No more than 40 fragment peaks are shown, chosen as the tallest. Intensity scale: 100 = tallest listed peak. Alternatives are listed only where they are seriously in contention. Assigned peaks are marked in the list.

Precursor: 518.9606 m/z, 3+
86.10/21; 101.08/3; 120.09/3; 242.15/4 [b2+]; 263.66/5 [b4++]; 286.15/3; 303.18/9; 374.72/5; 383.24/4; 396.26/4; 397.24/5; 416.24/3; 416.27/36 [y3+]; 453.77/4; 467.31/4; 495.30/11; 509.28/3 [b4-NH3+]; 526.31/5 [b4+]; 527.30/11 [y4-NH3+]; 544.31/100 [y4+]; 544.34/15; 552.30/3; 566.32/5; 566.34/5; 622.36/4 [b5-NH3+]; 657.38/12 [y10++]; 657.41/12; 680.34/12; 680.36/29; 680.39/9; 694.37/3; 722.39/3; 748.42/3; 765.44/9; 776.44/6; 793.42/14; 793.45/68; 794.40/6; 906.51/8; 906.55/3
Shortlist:
#1 LQQRLRSEQQLR [0.85]
Elemental formula: C64H115N25O20 | Theoretical neutral mass: 1553.8750 Da | Explained intensity: 38% | Protein: Trichohyalin (TCHH, Q07283) | Location: 528-539 | Species: Homo sapiens | Order not fixed by the main ion series: L1-Q2, Q3-R4, L5-E8, Q10-R12

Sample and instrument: The sample was obtained from Homo sapiens. Sample conditions: strain: induced pluripotent stem cell line 606A1, passage 46; material: cell lysate. Digestion protease: trypsin. The mass spectrometer was TripleTOF 5600.